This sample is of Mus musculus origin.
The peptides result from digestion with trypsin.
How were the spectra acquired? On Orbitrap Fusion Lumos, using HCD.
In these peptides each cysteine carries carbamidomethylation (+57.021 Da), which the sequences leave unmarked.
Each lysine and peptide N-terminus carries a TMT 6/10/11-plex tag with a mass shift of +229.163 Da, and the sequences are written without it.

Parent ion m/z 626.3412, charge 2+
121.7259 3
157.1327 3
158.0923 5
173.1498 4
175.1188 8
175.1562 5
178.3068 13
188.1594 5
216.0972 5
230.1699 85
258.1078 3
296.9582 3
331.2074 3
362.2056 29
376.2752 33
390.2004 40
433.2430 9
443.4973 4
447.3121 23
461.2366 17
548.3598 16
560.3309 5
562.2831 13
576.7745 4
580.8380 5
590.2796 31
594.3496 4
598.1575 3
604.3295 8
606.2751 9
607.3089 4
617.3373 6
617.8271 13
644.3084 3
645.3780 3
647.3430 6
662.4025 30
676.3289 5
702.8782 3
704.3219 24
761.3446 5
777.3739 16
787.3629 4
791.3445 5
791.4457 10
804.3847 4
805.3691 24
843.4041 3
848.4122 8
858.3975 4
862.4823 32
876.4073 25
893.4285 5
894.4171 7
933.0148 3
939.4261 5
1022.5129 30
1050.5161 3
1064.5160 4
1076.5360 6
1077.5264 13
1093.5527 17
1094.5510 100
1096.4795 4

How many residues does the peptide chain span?
7 residues in total.

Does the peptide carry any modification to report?
No modification to report.

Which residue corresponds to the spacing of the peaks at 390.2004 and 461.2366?
The spacing comes out at 71.0362. That corresponds to alanine (A), residue mass 71.0371.

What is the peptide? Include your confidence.
CAENTAK, almost certain, 99%

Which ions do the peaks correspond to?
y1 (376.2752); y2 (447.3121); y3 (548.3598); y4 (662.4025); y5 (791.4457); y6 (862.4823); b1 (390.2004); b2 (461.2366); b3 (590.2796); b4 (704.3219); b5 (805.3691); b6 (876.4073); y4-NH3 (645.3780); b5-H2O (787.3629); b6-H2O (858.3975); a1 (362.2056); a2 (433.2430); a3 (562.2831); a4 (676.3289); a5 (777.3739); a6 (848.4122); prec-H2O^2 (617.3373); prec-NH3^2 (617.8271); int(NT) (216.0972); cleaved tag (230.1699)